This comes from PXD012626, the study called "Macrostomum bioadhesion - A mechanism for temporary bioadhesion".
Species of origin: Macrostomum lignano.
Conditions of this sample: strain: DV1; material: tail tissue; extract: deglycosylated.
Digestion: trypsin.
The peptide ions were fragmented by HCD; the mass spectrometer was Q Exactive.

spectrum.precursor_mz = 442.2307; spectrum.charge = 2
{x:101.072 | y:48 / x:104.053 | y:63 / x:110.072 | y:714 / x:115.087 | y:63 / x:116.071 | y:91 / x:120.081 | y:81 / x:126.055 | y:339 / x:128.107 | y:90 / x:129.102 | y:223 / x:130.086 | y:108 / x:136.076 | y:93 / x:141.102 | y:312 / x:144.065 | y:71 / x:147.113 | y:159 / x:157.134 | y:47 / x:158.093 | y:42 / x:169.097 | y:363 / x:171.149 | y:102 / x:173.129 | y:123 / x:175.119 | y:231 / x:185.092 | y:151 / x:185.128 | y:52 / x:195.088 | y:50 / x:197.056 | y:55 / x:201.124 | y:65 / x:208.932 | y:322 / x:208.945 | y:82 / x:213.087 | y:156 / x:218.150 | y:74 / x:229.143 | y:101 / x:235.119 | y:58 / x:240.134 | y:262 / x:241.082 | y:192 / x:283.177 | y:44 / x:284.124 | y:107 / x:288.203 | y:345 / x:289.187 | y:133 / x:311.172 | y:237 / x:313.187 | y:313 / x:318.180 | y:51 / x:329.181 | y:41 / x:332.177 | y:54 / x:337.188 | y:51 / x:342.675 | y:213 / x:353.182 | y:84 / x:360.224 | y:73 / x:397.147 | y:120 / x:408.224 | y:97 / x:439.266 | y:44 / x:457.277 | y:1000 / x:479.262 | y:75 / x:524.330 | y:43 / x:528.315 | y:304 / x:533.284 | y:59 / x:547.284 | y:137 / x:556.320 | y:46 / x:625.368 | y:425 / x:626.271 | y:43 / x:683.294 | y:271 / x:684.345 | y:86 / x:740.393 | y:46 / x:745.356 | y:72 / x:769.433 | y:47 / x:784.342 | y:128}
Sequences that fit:
1) [+42.0106]-TDPAPAAAK (confidence 99%)
Formula: C38H62N10O14
Calculated monoisotopic mass: 882.4447 Da
Precursor error: +2.4 ppm
Share of listed intensity explained: 43%
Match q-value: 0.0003
Measured neutral mass: 882.447 Da
Order not fixed by the main ion series: none
Matched peaks:
147.11: y_1 +K
218.15: y_2 +A
289.19: y_3 +A
360.22: y_4 +A
457.28: y_5 +P
229.14: y_5++
528.32: y_6 +A
625.37: y_7 +P
313.19: y_7++
740.39: y_8 +D
144.07: b_1 +[+42.0106]-T
129.10: y_1-H2O
130.09: y_1-NH3
201.12: y_2-NH3
241.08: b_2-H2O
116.07: a_1
240.13: int. APA
284.12: int. DPA
311.17: int. APAA
337.19: int. PAPA
408.22: int. PAPAA
479.26: int. PAPAAA